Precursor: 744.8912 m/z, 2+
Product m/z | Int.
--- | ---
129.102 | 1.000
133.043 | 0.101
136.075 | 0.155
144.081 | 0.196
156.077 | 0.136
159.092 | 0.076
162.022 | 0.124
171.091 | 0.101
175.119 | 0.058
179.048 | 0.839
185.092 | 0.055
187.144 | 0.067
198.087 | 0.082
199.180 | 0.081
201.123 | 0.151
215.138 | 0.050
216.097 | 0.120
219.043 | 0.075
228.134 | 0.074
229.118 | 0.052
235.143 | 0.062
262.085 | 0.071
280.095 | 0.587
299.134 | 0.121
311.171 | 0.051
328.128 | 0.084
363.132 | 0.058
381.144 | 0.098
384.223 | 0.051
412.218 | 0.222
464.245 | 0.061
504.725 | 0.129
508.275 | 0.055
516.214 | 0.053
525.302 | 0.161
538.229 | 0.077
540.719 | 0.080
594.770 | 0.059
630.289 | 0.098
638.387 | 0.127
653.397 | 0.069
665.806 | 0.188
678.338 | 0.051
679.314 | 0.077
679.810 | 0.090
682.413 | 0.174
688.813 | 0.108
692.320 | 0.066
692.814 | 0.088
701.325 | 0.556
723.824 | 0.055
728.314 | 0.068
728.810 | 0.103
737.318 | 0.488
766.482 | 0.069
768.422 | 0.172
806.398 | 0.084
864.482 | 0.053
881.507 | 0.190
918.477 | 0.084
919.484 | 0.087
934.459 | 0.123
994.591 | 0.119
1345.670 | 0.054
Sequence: DLKPSNLLLNTTC(+57.02)
Certainty: tentative
Lower-ranked matches: DLKPSNLLINTTC(+57.02) [tentative]
Fragment matches (top candidate): imm. C(cam) 133.043, y1 179.048, a2 201.123, b2 229.118, y2-H2O 262.085, y2 280.095, PSN internal 299.134, y3-H2O 363.132, y3 381.144, PSNL internal 412.218, PSNLL internal 525.302, PSNLLL internal 638.387, b7 768.422, b8-NH3 864.482, b8 881.507, b9 994.591

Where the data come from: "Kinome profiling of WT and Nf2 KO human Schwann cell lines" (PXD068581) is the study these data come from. Taxon: Homo sapiens. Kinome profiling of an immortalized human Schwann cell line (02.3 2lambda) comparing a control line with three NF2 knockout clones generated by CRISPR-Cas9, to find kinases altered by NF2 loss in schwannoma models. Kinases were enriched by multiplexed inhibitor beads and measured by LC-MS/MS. Sample details: strain: hTERT ipn02.3 2lambda Schwann cell line; material: cultured Schwann cells; genotype: NF2 knockout; clone: NF2 knockout clone 3; medium: DMEM with 10% fetal bovine serum; extract: multiplexed kinase inhibitor bead (MIB) enrichment. The sample was digested using trypsin. How were the spectra acquired? On Q Exactive HF, using HCD.